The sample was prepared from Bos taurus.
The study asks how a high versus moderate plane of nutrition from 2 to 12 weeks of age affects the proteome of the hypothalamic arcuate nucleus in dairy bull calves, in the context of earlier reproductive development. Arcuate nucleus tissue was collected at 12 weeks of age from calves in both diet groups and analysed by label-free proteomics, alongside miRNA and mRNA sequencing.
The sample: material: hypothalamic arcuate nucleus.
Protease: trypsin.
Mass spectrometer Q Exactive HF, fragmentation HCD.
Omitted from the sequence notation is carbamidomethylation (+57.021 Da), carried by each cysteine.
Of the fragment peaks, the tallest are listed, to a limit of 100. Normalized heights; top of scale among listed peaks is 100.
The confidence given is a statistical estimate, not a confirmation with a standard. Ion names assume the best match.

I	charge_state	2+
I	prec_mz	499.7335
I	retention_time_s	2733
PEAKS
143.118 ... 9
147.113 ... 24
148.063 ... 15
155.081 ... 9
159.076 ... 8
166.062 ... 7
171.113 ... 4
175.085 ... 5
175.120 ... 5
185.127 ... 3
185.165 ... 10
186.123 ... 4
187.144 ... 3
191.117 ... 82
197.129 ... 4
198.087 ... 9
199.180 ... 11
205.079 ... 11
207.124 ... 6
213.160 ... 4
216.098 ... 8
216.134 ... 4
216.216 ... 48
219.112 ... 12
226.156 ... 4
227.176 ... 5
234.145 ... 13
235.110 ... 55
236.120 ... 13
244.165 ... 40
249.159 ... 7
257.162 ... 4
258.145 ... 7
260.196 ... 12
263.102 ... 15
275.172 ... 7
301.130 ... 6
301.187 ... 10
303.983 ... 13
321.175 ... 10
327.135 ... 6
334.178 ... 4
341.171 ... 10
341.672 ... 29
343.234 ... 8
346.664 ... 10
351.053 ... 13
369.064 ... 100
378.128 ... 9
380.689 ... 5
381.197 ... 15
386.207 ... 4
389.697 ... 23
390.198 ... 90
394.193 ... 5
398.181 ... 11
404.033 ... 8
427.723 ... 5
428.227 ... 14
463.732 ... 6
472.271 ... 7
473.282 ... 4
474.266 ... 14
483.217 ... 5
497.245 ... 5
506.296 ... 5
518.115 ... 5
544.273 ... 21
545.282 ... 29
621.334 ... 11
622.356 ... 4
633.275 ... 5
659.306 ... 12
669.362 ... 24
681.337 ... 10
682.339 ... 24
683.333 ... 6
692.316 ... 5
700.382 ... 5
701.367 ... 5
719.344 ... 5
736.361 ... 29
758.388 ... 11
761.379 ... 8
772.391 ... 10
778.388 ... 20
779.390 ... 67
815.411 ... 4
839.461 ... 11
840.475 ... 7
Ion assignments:
147.11 y1 +K
275.17 y2 +Q
474.27 y4 +AQ
621.33 y5 +F
736.36 y6 +D
263.10 b2 +DF
378.13 b3 +D
257.16 y2-H2O
258.15 y2-NH3
235.11 a2
Candidate: DFDFAQQK - probable
Mods: none
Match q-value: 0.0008
Source protein: SURP and G-patch domain containing 2 (SUGP2, A0AAA9T8H1)
Location: 1037-1044
Taxon: Bos taurus
Order not shown by the fragments: D1-F2, A5-Q6